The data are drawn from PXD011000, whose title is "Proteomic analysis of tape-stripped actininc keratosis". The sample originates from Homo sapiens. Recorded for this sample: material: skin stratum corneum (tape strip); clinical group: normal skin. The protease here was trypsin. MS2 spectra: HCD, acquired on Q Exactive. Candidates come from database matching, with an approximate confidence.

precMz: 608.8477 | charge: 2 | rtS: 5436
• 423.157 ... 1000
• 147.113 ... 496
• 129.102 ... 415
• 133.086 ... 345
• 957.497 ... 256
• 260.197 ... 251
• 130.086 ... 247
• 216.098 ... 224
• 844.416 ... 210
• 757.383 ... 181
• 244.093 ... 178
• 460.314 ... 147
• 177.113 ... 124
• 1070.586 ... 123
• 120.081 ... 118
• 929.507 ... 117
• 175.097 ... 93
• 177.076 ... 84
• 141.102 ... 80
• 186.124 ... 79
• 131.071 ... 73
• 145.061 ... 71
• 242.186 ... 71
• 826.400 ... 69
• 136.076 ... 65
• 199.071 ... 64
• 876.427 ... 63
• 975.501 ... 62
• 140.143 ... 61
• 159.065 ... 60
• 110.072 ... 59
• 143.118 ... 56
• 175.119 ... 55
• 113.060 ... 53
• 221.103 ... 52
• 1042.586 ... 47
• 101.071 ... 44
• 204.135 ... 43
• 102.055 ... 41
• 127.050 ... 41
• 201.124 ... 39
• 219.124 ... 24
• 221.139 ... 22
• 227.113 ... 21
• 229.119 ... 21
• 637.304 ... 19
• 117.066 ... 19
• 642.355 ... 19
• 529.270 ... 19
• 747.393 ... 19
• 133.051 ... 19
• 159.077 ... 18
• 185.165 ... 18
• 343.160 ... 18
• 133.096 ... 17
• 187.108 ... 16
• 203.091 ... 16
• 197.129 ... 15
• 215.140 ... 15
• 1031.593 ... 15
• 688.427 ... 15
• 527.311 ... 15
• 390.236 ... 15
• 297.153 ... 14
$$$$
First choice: SRE(cam)VIDSIIK (confidence 45%) or (cam)-SREVIDSIIK (confidence 25%)
These differ only in where the modification sits.
Peaks accounted for for the first candidate: 129.102 (y(1)-H2O) | 130.086 (y(1)-NH3) | 147.113 (y(1)) | 227.113 (b(2)-NH3) | 242.186 (y(2)-H2O) | 260.197 (y(2)) | 460.314 (y(4)) | 529.270 (b(4)) | 642.355 (b(5)) | 688.427 (y(6)) | 757.383 (b(6)) | 826.400 (b(7)-H2O) | 844.416 (b(7)) | 929.507 (a(8)) | 957.497 (b(8)) | 1042.586 (a(9)) | 1070.586 (b(9))